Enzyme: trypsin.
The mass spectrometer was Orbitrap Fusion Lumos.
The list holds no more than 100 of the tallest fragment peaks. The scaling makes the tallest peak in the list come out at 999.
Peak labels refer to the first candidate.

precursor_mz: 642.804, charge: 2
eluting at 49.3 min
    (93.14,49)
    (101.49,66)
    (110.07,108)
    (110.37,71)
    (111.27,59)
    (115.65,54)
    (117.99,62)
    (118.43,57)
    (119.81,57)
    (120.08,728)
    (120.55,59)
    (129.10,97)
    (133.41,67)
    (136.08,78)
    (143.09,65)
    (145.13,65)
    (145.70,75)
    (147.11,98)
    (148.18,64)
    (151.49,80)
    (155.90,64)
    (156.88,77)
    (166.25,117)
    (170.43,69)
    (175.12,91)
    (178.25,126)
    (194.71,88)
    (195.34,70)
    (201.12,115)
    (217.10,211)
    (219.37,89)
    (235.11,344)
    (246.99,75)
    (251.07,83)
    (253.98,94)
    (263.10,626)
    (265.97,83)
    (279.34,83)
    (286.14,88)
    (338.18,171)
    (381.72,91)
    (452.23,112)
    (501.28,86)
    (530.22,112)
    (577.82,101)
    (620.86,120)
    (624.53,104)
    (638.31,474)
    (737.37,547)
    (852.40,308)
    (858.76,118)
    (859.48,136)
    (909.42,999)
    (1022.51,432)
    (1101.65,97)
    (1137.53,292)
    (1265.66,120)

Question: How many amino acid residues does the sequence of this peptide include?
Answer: Number of residues: 10.

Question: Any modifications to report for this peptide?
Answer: None.

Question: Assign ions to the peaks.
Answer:
mz,ion
175.12,y1
338.18,y2
452.23,y3
638.31,y4
737.37,y5
852.40,y6
909.42,y7
1022.51,y8
1137.53,y9
263.10,b2
530.22,b5-H2O
235.11,a2
286.14,int. DLG
120.08,Imm-F
136.08,Imm-Y

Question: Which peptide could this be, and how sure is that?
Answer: {"FDLGDVWNYR": "high"}

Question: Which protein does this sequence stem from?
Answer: Uncharacterized protein (CTI18_05455, A0A2G8IBA3), residues 779 to 788; the same sequence is also encoded elsewhere (other genes: 13).

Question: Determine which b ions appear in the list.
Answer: b2.